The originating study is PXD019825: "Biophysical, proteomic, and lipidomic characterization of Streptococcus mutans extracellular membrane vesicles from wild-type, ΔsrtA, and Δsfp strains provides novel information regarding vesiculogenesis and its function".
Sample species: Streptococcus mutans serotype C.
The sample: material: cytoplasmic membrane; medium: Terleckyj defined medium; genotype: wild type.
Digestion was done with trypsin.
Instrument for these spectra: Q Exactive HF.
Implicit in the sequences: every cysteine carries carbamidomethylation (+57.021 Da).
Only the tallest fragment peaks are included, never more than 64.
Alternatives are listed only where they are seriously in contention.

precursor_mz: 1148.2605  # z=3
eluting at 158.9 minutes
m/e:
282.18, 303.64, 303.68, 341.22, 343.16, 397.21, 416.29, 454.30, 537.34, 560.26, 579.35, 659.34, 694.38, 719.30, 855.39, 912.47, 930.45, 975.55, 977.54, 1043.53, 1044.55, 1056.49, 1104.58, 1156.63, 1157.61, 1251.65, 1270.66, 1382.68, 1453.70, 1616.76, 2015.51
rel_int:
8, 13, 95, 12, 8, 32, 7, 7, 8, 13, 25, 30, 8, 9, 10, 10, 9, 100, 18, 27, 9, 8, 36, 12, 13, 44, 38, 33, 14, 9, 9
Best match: IAVGLTLDEMINPVTGTTYAMFEPALDYVVAK [fairly confident]
Formula: C157H248N34O48S2
Calculated mass: 3441.7452 Da
Intensity explained: 65%
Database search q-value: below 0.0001
Protein: Carbamoyl phosphate synthase large chain (carB, Q8DUP3)
Species: Streptococcus mutans
Assigned peaks: 975.55 [y9], 1251.65 [y11], 1270.66 [b12], 1104.58 [y10], 1382.68 [y12], 397.21 [int(PALD)], 659.34 [int(PALDYV)], 1043.53 [b10], 579.35 [y5], 341.22 [b4], 1156.63 [b11], 1616.76 [y14], 537.34 [b6-H2O], 282.18 [int(PAL)], 694.38 [y6], 454.30 [b5], 416.29 [y4]